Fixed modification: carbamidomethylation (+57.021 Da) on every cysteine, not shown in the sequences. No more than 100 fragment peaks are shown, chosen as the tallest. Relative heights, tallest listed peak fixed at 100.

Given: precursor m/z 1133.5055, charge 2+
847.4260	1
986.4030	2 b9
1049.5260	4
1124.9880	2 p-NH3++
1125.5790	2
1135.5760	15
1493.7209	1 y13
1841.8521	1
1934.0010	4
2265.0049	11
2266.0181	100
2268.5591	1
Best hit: DPEGDCVNVTTDAEFQEALR
Match probability: 60%
Also possible: none in contention

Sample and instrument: Source species: Phytophthora nicotianae. Recorded for this sample: material: zoospore flagella membrane fraction; time: zoospore stage; medium: V8 liquid medium, then 2% water agar for 7 days, zoospores released in water; extract: membrane-enriched (Mem-PER), SDS-PAGE gel band in-gel tryptic digest. Proteins were digested with trypsin. MS used: timsTOF Pro.